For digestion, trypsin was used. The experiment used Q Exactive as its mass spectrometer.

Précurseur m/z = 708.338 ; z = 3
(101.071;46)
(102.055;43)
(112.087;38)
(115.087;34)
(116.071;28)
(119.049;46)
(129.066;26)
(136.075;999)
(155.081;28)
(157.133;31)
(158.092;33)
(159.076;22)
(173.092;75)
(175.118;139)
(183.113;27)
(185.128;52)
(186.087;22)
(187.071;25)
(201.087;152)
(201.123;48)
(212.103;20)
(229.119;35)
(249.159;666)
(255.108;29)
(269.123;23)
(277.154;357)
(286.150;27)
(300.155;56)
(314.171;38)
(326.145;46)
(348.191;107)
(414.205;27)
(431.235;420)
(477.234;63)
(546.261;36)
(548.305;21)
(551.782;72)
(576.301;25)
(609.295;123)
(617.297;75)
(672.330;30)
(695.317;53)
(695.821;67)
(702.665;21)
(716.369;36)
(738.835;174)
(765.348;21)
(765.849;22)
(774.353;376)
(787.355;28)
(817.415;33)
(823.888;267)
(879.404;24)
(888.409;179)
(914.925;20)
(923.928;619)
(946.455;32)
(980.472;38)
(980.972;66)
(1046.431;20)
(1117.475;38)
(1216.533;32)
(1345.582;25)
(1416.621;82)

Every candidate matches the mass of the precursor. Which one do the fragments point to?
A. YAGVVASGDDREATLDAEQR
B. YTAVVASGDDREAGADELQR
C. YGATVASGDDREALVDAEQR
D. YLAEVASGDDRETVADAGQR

D fits best.

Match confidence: very strong
Explained peaks: 101.071 [Imm-Q]; 102.055 [Imm-E]; 112.087 [Imm-R-NH3]; 129.066 [AG internal]; 136.075 [Imm-Y]; 157.133 [LA-CO internal]; 158.092 [y1-NH3]; 159.076 [AS internal]; 173.092 [AE-CO internal]; 175.118 [y1]; 183.113 [TV-H2O internal]; 185.128 [LA internal]; 186.087 [GQ internal]; 187.071 [AD internal]; 201.087 [AE internal]; 201.123 [TV internal]; 229.119 [EV internal]; 249.159 [a2]; 277.154 [b2]; 286.150 [y2-NH3]; 300.155 [AEV internal]; 314.171 [LAE internal]; 348.191 [b3]; 414.205 [y4-NH3]; 431.235 [y4]; 477.234 [b4]; 546.261 [y5]; 548.305 [a5]; 551.782 [y10²⁺]; 576.301 [b5]; 609.295 [y11²⁺]; 617.297 [y6]; 695.317 [y13²⁺]; 695.821 [y13²⁺ isotope]; 702.665 [precursor-NH3³⁺]; 716.369 [y7]; 738.835 [y14²⁺]; 765.348 [y15-H2O²⁺]; 765.849 [y15-H2O²⁺ isotope]; 774.353 [y15²⁺]; 817.415 [y8]; 823.888 [y16²⁺]; 879.404 [y17-H2O²⁺]; 888.409 [y17²⁺]; 914.925 [y18-H2O²⁺]; 923.928 [y18²⁺]; 946.455 [y9]; 980.472 [y19²⁺]; 980.972 [y19²⁺ isotope]